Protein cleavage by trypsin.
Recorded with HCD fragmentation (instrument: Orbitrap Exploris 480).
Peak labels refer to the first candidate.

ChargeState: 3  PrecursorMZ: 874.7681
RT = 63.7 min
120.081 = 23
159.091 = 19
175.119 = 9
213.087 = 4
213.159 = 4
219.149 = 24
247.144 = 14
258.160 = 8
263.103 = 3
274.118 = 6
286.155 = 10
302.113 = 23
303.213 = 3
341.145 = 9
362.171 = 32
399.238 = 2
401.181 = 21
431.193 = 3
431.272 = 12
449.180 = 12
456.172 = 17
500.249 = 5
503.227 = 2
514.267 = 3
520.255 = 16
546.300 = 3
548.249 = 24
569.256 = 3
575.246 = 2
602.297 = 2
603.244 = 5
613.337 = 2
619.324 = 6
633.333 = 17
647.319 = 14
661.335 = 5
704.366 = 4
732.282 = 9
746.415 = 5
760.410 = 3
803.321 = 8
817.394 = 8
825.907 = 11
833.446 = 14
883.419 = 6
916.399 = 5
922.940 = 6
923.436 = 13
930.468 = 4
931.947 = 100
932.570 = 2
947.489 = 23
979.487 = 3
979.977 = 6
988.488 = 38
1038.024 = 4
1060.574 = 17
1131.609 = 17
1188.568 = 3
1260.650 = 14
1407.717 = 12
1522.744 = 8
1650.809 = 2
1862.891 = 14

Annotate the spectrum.
- 175.119: y1
- 303.213: y2
- 431.272: y3
- 546.300: y4
- 633.333: y5
- 746.415: y6
- 833.446: y7
- 947.489: y8
- 1060.574: y9
- 1131.609: y10
- 1260.650: y11
- 1407.717: y12
- 704.366: y12^2
- 1522.744: y13
- 1650.809: y14
- 825.907: y14^2
- 883.419: y15^2
- 1862.891: y16
- 931.947: y16^2
- 988.488: y17^2
- 1038.024: y18^2
- 1188.568: y20^2
- 247.144: b2
- 362.171: b3
- 548.249: b4
- 647.319: b5
- 930.468: y8-NH3
- 817.394: y14-NH3^2
- 922.940: y16-H2O^2
- 923.436: y16-NH3^2
- 979.487: y17-H2O^2
- 979.977: y17-NH3^2
- 219.149: a2
- 520.255: a4
- 619.324: a5
- 213.087: internal PD
- 213.159: internal VI
- 258.160: internal WV-CO
- 263.103: internal FD
- 274.118: internal DW-CO
- 286.155: internal WV
- 302.113: internal DW
- 341.145: internal PDQ
- 399.238: internal WVI
- 401.181: internal DWV
- 449.180: internal FDW
- 456.172: internal PDQD
- 514.267: internal DWVI
- 603.244: internal PDQDF
- 732.282: internal PDQDFE
- 120.081: immonium F
- 159.091: immonium W

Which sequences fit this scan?
VFDWVIPDQDFEALNSISDQKR
Chance of being right: 0.99
Competing matches: none close

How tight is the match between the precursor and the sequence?
By calculation the m/z is 874.7660, which means an error of +2.4 ppm.

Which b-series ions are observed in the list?
b2, b3, b4 and b5.

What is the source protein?
NADP-dependent oxidoreductase domain-containing protein (HID58_008082, A0ABQ8DNM9, Brassica napus), residues 274 to 295 (not unique: other genes encoding it, 2).

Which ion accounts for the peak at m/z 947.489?
Assignment for m/z 947.489: y8, i.e. the last 8 residues (NSISDQKR), charge 1+.